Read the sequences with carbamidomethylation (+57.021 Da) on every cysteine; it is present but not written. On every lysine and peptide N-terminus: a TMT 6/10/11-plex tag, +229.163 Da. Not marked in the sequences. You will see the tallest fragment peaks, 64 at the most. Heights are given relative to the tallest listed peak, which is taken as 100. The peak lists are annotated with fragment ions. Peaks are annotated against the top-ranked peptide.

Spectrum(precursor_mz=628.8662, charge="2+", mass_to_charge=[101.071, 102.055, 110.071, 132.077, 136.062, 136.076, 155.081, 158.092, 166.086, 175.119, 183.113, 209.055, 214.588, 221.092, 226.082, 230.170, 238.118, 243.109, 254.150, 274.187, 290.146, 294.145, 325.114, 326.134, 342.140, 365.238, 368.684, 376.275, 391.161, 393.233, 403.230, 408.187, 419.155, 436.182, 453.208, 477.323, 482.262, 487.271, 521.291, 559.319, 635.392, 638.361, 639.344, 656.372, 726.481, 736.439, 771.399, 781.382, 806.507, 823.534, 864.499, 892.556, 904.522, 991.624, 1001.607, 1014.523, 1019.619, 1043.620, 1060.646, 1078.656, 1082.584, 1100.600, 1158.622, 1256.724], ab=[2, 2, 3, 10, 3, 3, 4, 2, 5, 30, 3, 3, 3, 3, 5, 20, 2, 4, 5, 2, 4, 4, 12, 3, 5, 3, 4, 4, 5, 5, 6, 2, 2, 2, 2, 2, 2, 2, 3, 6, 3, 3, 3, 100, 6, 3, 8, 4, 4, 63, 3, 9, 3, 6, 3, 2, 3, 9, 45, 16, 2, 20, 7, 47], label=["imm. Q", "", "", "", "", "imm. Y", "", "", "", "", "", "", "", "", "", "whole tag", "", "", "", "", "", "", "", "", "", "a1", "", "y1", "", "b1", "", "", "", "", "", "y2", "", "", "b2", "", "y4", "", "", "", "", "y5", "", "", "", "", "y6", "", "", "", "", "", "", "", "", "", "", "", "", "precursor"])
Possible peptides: {"YQTSATK": "90%"}
PTMs: only the fixed ones | Calculated monoisotopic mass: 1255.7178 Da | Matched intensity: 18% | Bond coverage: 5 of 6 | Source protein: Potassium-transporting ATPase alpha chain 1 (ATP4A, P20648) | Observed mass: 1255.718 Da | Stretches of unproven order: S4-A5

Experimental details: The sample was sourced from Homo sapiens. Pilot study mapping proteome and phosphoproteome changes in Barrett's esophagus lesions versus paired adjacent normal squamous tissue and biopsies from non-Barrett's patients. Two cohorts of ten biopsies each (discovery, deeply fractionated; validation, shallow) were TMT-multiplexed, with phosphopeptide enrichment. Conditions of this sample: material: esophageal biopsy; multiplexed: Barrett's esophagus, paired adjacent normal and non-Barrett's control biopsies. Enzymatic digestion was performed using trypsin. These spectra were measured on Q Exactive HF-X. The software merged each recognised isotope cluster into one peak at charge 1.